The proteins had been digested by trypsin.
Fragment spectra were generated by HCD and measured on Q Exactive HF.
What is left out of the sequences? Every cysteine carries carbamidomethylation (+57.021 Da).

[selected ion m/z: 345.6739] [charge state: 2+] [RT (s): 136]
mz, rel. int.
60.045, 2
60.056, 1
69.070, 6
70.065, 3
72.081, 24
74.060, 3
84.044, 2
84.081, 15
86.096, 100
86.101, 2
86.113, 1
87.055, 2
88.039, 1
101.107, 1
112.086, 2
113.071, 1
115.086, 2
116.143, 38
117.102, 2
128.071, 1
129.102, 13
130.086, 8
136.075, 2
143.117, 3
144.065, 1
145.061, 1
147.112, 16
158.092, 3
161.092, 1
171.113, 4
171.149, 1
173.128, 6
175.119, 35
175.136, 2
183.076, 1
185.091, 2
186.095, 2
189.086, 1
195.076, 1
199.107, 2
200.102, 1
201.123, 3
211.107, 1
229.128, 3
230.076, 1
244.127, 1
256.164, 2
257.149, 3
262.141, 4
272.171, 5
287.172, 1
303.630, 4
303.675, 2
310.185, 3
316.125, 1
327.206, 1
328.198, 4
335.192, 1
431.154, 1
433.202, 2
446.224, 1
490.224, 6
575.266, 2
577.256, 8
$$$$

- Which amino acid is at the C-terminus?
  Lysine (K).

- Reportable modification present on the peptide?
  The answer is no.

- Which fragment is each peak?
  60.045 [S immonium], 84.081 [K-NH3 immonium], 86.096 [L/I immonium], 87.055 [N immonium], 88.039 [D immonium], 101.107 [K immonium], 129.102 [y1-H2O], 130.086 [y1-NH3], 145.061 [int(SG)], 147.112 [y1], 173.128 [a2], 201.123 [b2], 230.076 [int(ND)], 244.127 [y2-H2O], 262.141 [y2], 316.125 [int(SGGN)], 433.202 [y4], 490.224 [y5], 577.256 [y6]

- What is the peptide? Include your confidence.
  ISGGNDK (0.95)

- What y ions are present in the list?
  y1, y2, y4, y5 and y6.

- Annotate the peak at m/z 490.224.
  m/z 490.224, ion y5, the last 5 residues (GGNDK), charge 1+.

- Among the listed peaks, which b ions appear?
  b2.